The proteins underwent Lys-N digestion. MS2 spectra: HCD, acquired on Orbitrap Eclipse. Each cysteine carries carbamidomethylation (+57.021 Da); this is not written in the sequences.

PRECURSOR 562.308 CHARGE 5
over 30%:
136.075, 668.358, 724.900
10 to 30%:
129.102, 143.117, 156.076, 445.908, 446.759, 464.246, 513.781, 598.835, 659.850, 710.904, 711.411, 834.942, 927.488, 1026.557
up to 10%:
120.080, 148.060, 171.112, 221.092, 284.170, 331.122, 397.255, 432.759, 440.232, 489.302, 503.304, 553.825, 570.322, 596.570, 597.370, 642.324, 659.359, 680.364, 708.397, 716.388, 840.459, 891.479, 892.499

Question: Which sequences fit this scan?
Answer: KNLRVGSHITGGDIYGIVSENSLIKH
Confidence in the match: very high
Other candidates: none close

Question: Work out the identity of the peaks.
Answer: 136.08 (imm Y), 143.12 (int. GI-CO), 156.08 (y(1)+), 171.11 (int. GI), 221.09 (int. YG), 284.17 (y(2)+), 331.12 (int. SEN), 397.26 (y(3)+), 445.91 (b(13)+++), 446.76 (b(8)++), 464.25 (y(8)++), 503.30 (b(9)++), 513.78 (y(9)++), 553.83 (b(10)++), 570.32 (y(10)++), 597.37 (y(5)+), 598.84 (y(11)++), 659.36 (b(13)-H2O++), 659.85 (b(13)-NH3++), 668.36 (b(13)++), 680.36 (y(12)++), 711.41 (y(6)+), 716.39 (b(14)-NH3++), 724.90 (b(14)++), 834.94 (b(16)++), 840.46 (y(7)+), 891.48 (b(17)++), 927.49 (y(8)+), 1026.56 (y(9)+)

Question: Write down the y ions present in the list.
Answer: y1, y2, y3, y5, y6, y7, y8, y9, y10, y11 and y12.

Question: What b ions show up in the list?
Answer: b8, b9, b10, b13, b14, b16 and b17.